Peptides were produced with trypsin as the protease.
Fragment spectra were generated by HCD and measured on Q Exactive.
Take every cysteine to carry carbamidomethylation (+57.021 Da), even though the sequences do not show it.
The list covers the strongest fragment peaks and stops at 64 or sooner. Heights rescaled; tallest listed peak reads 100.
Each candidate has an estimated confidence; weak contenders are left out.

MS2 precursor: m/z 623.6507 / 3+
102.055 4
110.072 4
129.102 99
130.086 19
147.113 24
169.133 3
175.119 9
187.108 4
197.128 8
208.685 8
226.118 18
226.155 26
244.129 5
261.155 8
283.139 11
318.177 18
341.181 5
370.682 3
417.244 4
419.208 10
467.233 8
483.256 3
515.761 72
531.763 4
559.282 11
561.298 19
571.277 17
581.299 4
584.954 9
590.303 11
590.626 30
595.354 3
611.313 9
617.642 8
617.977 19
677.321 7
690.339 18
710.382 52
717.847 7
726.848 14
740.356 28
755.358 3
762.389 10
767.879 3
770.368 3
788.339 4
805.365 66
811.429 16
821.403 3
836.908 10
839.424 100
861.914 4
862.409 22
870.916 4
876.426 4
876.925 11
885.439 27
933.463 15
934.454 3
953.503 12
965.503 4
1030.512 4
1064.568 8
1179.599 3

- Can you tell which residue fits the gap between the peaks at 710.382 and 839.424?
  Peak-to-peak difference 129.042; matches glutamate (E), residue mass 129.043.

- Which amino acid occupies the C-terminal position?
  Lysine, symbol K.

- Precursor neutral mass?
  From (m/z − 1.00728) × 3 we get 1867.930 Da.

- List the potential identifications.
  {"VPLREDEPKDEGSVGNK": "99%"}

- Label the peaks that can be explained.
  839.424  b(7)
129.102  y(1)-H2O
515.761  y(10)++
805.365  y(8)
710.382  b(6)
590.626  y(16)+++
740.356  internal PLREDE
885.439  y(16)++
226.155  internal PK
147.113  y(1)
561.298  y(6)
130.086  y(1)-NH3
617.977  p-NH3+++
690.339  y(7)
318.177  y(3)
571.277  y(11)-H2O++
811.429  a(7)
933.463  y(9)
726.848  b(13)++
590.303  b(10)++
876.925  y(16)-NH3++
836.908  y(15)++
611.313  internal PLRED
617.642  p-H2O+++
467.233  y(9)++
197.128  b(2)
1064.568  b(9)
261.155  y(2)
717.847  b(13)-H2O++
341.181  internal PKD
244.129  y(2)-NH3
861.914  b(16)++
581.299  b(10)-H2O++
1030.512  y(10)
102.055  E immonium
187.108  internal SV
876.426  y(16)-H2O++
417.244  y(4)
788.339  y(8)-NH3
169.133  a(2)
1179.599  b(10)
595.354  b(5)